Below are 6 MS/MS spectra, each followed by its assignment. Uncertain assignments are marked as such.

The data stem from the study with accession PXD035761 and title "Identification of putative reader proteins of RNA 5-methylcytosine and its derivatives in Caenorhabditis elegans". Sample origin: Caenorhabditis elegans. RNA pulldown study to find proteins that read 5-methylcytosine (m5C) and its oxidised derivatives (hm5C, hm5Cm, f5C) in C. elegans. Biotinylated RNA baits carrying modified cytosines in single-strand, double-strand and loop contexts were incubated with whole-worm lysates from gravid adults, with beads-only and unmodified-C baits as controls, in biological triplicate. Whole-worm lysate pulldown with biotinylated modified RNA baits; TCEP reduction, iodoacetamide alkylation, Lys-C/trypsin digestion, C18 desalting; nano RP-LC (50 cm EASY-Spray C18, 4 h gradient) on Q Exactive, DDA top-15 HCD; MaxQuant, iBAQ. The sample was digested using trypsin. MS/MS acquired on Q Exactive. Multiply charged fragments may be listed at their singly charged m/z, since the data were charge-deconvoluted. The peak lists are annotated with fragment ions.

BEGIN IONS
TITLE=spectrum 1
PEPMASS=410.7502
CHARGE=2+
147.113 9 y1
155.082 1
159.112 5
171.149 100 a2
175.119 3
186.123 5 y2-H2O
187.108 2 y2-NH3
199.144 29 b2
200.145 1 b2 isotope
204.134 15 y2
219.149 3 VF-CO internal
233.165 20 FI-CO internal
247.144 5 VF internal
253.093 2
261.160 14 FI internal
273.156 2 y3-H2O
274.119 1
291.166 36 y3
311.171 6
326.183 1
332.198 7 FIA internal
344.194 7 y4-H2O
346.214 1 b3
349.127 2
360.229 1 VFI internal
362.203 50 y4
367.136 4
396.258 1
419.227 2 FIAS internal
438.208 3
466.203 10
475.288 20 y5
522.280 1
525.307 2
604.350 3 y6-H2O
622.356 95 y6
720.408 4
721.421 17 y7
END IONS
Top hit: VVFIASGK (high)
Cleavages seen: 7 of 7

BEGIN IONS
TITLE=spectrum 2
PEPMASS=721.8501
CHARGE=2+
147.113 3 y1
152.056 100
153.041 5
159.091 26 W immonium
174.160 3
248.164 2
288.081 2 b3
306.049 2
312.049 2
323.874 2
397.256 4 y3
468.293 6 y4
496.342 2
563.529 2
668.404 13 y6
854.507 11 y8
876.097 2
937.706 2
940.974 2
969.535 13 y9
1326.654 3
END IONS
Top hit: DGDWDSVTVAHLK (high)
Cleavages seen: 7 of 12

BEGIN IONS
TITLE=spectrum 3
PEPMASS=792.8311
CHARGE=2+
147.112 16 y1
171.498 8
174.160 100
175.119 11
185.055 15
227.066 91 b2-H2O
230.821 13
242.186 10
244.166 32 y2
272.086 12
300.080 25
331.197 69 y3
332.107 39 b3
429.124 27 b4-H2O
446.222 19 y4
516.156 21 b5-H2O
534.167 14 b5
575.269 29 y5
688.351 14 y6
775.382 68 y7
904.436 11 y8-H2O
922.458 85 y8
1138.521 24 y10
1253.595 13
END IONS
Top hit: [Acetyl]-SDSDSEFSIEDSPK (high)
Cleavages seen: 11 of 13

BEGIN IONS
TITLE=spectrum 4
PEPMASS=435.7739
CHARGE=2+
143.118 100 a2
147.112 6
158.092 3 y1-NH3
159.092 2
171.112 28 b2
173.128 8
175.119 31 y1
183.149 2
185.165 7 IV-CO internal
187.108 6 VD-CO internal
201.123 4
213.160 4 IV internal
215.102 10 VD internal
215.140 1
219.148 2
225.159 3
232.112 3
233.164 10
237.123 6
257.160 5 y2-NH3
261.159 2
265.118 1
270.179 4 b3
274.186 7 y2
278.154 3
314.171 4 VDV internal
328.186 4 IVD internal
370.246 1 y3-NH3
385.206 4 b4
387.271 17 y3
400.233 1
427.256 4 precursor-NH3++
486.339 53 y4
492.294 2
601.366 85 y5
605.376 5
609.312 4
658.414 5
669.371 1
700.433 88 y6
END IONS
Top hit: GIVDVLVR (high)
Cleavages seen: 6 of 7

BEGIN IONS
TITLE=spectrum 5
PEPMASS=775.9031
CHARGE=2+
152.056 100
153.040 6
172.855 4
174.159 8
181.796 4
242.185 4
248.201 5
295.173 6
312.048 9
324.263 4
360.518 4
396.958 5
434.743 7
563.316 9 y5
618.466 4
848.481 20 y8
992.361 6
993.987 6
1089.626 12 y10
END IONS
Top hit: GSTSEQLATISTLSR (low)

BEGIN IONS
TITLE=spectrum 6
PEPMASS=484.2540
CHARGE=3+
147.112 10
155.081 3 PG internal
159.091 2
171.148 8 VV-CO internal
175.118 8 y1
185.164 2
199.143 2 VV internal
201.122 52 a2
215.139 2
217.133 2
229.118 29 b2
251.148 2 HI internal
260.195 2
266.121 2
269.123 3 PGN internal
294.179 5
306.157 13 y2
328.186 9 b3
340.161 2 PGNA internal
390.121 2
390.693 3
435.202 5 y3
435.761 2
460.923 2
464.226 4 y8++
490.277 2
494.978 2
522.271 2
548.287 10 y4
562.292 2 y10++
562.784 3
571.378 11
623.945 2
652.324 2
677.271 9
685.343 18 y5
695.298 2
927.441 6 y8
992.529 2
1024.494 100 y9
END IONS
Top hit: DLVVPGNAHIEMR (high)
Cleavages seen: 9 of 12